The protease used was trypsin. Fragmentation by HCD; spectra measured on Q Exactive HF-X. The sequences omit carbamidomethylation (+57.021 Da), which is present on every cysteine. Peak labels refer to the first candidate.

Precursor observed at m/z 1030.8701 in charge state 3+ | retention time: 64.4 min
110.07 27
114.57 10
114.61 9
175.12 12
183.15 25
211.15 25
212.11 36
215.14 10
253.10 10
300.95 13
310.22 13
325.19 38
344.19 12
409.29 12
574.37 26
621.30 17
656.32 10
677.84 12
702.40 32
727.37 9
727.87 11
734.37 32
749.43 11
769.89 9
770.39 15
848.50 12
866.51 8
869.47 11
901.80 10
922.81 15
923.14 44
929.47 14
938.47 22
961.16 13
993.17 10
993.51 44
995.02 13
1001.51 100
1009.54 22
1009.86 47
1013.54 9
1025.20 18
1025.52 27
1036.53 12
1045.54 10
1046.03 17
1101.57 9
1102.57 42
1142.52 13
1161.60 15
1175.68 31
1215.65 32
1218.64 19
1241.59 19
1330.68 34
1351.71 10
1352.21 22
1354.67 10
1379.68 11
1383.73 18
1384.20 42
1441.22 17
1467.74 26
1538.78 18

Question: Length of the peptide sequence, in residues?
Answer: Length: 28 residues.

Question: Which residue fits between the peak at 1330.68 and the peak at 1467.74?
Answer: Measured gap 137.06 versus residue mass 137.06: a match to histidine (H).

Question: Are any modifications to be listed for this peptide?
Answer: Yes. On the peptide: oxidation on M6.

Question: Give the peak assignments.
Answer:
mz,ion
175.12,y(1)
702.40,y(6)
1001.51,y(9)
1102.57,y(10)
1215.65,y(11)
1330.68,y(12)
1467.74,y(13)
734.37,y(13)²⁺
1538.78,y(14)
769.89,y(14)²⁺
1161.60,y(21)²⁺
993.17,y(27)³⁺
211.15,b(2)
325.19,b(3)
656.32,b(6)
1142.52,b(10)
1241.59,b(11)
1354.67,b(12)
938.47,b(17)²⁺
995.02,b(18)²⁺
1045.54,b(19)²⁺
929.47,b(17)-H2O²⁺
1036.53,b(19)-H2O²⁺
183.15,a(2)
1009.54,precursor-CH4SO³⁺
212.11,int(PN)
215.14,int(LT)
253.10,int(HD)
110.07,imm. H
770.39,y(14)²⁺ iso1
1009.86,precursor-CH4SO³⁺ iso1
1046.03,b(19)²⁺ iso1

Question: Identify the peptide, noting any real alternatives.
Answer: LPNPSM(+15.99)IDEEVIVVAHDLTPSDTAQLNR
Probability correct: 0.98